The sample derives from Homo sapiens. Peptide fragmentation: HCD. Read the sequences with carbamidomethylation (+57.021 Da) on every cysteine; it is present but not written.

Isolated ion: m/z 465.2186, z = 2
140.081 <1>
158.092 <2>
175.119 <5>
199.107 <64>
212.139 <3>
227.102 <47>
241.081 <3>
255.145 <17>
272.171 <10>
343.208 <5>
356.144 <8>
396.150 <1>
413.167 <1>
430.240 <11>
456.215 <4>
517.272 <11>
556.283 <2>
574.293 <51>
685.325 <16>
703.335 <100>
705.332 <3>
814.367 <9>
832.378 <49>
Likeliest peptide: PEEGSSAPR
Confidence: almost certain, 99%
Runners-up: none found
Monoisotopic mass: 928.4250 Da | Precursor mass error: -2.6 ppm | Backbone bonds with an ion: 8 of 8 | Protein: Centrosomal AT-AC splicing factor (CENATAC, Q86UT8) | Organism: Homo sapiens | Neutral mass: 928.423 Da | Residues the ladder does not order: none
Peak annotations: 158.092 = y1-NH3, 175.119 = y1, 199.107 = a2, 227.102 = b2, 255.145 = y2-NH3, 272.171 = y2, 343.208 = y3, 356.144 = b3, 413.167 = b4, 430.240 = y4, 456.215 = precursor-H2O 2+, 517.272 = y5, 556.283 = y6-H2O, 574.293 = y6, 685.325 = y7-H2O, 703.335 = y7, 814.367 = y8-H2O, 832.378 = y8